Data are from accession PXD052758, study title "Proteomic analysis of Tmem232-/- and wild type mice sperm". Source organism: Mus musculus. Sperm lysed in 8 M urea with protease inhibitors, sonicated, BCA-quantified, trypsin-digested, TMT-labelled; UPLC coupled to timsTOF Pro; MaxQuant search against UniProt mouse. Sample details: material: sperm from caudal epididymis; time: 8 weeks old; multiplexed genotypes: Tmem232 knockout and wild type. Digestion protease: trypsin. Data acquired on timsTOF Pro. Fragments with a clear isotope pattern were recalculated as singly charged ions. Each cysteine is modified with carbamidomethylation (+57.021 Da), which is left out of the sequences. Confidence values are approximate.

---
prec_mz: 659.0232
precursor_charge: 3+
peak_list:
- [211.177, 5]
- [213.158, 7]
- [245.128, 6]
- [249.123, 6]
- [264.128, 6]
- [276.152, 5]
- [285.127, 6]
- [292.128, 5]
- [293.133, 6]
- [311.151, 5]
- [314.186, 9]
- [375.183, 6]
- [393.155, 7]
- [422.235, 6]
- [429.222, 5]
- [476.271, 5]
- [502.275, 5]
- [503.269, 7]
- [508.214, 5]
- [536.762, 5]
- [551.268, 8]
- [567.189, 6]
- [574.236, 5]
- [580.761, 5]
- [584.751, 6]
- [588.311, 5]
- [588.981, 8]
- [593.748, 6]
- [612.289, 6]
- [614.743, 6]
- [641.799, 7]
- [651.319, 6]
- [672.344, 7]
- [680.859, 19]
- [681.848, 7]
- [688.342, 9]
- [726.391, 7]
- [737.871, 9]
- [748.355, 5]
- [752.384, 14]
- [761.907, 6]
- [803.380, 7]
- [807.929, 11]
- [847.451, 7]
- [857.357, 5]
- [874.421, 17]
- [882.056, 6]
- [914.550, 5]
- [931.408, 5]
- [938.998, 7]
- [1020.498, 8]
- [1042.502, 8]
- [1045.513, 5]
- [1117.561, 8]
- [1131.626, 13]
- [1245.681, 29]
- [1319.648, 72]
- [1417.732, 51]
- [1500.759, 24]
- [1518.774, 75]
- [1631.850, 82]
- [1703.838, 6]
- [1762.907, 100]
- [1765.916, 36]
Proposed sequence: VIMITGDNKGTAVAICRR [0.90]
Modifications: only the fixed ones
Intensity explained: 50%
Bond coverage: 8 of 17
Source protein: Sarcoplasmic/endoplasmic reticulum calcium ATPase 2 (Atp2a2, O55143)
Protein's organism: Mus musculus
Measured neutral mass: 1974.048 Da
Peak labels:
502.275 y9++
1131.626 y10
1245.681 y11
680.859 y12++
1417.732 y13
1518.774 y14
1631.850 y15
1762.907 y16
213.158 b2
672.344 y12-NH3++
1500.759 y14-H2O
807.929 y15-NH3++
245.128 int(IM)